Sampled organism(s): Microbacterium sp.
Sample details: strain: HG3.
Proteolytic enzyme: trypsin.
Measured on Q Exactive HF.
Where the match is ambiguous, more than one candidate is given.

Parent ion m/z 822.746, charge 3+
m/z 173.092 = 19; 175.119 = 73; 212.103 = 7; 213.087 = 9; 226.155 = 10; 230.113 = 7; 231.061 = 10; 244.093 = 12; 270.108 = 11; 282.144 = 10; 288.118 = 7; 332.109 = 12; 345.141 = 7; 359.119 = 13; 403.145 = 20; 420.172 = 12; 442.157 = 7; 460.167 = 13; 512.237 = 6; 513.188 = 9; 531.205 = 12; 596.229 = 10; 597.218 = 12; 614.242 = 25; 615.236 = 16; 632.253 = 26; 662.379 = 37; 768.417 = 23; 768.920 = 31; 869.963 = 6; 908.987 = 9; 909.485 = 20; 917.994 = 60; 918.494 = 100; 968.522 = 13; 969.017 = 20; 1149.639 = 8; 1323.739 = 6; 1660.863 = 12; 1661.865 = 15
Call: ATDDQTPTTPDAPKPALGGSRVDR
Probability: 90%
Molecular formula: C102H168N32O39 | Monoisotopic mass: 2465.2146 Da | Bonds covered: 8 of 23 | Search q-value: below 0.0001 | Stretches of unproven order: A1-T2, P7-T9, P10-D11, A12-D23
Matched peaks: 175.119 (y1 +R); 1323.739 (y13); 662.379 (y13 2+); 768.417 (y15 2+ +PD); 917.994 (y18 2+ +PTT); 968.522 (y19 2+ +T); 173.092 (b2 +AT); 288.118 (b3 +D); 403.145 (b4 +D); 531.205 (b5 +Q); 632.253 (b6 +T); 908.987 (y18-H2O 2+); 909.485 (y18-NH3 2+); 270.108 (b3-H2O); 614.242 (b6-H2O); 212.103 (internal QT-H2O); 213.087 (internal PD); 226.155 (internal PK); 230.113 (internal QT); 231.061 (internal DD); 244.093 (internal DQ); 332.109 (internal TDD); 345.141 (internal DQT); 359.119 (internal DDQ); 460.167 (internal TDDQ); 512.237 (internal PTTPD); 768.920 (y15 2+ isotope); 918.494 (y18 2+ isotope); 969.017 (y19 2+ isotope)